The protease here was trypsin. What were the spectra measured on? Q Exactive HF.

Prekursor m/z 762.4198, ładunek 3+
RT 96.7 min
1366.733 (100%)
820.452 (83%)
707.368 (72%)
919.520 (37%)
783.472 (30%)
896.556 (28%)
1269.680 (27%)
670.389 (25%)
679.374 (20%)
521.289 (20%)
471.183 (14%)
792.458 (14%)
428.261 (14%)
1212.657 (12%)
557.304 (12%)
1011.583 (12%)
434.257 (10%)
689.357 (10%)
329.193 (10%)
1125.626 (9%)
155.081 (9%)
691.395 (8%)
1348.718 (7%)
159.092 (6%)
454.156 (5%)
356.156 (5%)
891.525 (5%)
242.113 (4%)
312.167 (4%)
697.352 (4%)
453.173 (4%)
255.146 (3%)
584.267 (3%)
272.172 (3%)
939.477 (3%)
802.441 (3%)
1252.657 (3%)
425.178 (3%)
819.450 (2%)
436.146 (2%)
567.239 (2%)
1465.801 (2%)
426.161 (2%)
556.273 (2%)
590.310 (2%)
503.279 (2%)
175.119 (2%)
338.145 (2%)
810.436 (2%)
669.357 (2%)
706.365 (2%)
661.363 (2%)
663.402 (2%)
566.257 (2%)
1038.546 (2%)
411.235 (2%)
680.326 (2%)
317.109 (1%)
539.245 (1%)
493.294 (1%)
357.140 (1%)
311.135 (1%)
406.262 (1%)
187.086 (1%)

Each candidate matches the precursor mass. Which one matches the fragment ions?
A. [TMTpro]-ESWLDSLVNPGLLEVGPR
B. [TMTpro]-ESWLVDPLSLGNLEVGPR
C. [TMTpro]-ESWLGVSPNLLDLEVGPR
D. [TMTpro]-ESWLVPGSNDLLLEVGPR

The answer is D, [TMTpro]-ESWLVPGSNDLLLEVGPR. Number of matched b and y ions: 13 for A, 13 for B, 13 for C and 19 for D.

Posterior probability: 99%
Ion assignments:
- 155.081: int. PG
- 159.092: imm W
- 175.119: y1
- 242.113: int. PGS
- 255.146: y2-NH3
- 272.172: y2
- 312.167: y3-NH3
- 317.109: int. SND
- 329.193: y3
- 356.156: int. PGSN
- 406.262: a1
- 411.235: y4-NH3
- 428.261: y4
- 434.257: b1
- 471.183: int. PGSND
- 493.294: a2
- 503.279: b2-H2O
- 521.289: b2
- 557.304: y5
- 584.267: int. PGSNDL
- 670.389: y6
- 679.374: a3
- 689.357: b3-H2O
- 707.368: b3
- 783.472: y7
- 792.458: a4
- 802.441: b4-H2O
- 820.452: b4
- 891.525: a5
- 896.556: y8
- 919.520: b5
- 1011.583: y9
- 1125.626: y10
- 1212.657: y11
- 1252.657: y12-NH3
- 1269.680: y12
- 1348.718: y13-H2O
- 1366.733: y13
- 1465.801: y14